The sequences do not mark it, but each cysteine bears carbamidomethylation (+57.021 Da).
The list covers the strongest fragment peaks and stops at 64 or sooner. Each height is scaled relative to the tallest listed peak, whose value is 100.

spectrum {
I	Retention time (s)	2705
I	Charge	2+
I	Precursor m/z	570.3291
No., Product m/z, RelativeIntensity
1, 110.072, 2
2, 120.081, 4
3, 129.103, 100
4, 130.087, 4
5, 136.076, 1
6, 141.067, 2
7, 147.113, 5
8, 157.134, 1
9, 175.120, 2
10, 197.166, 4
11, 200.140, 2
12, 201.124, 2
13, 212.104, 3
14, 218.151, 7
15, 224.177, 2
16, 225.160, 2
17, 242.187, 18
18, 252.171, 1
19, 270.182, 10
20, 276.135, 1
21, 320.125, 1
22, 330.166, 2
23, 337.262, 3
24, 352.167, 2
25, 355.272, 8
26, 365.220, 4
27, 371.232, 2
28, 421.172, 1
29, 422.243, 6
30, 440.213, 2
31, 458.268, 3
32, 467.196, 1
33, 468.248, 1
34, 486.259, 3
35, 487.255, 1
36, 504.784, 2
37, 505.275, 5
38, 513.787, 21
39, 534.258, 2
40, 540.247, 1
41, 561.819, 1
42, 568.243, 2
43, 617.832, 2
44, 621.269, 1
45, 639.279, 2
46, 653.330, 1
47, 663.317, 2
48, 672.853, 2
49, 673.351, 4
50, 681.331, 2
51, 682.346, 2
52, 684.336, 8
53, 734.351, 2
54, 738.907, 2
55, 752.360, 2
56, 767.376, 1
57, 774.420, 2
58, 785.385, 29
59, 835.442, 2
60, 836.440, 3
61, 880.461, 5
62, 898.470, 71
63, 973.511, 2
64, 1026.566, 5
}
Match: LKLTDFGFAK, 0.70; alternatively IKLTDFGFAK, 0.25
Measured neutral mass: 1138.644 Da
What each peak is (first sequence):
* 120.081 = imm. F
* 129.103 = y1-H2O
* 130.087 = y1-NH3
* 147.113 = y1
* 200.140 = y2-H2O
* 201.124 = y2-NH3
* 218.151 = y2
* 224.177 = b2-H2O
* 225.160 = b2-NH3
* 242.187 = b2
* 276.135 = internal GFA
* 320.125 = internal DFG
* 330.166 = internal LTD
* 337.262 = b3-H2O
* 352.167 = internal FGF
* 355.272 = b3
* 365.220 = y3
* 421.172 = internal TDFG
* 422.243 = y4
* 467.196 = internal DFGF
* 504.784 = y9-H2O++
* 505.275 = y9-NH3++
* 513.787 = y9++
* 561.819 = prec-NH3++
* 684.336 = y6
* 767.376 = y7-H2O
* 785.385 = y7
* 880.461 = y8-H2O
* 898.470 = y8
* 1026.566 = y9

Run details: Sample source (organism): Homo sapiens. Peptides were fragmented with HCD.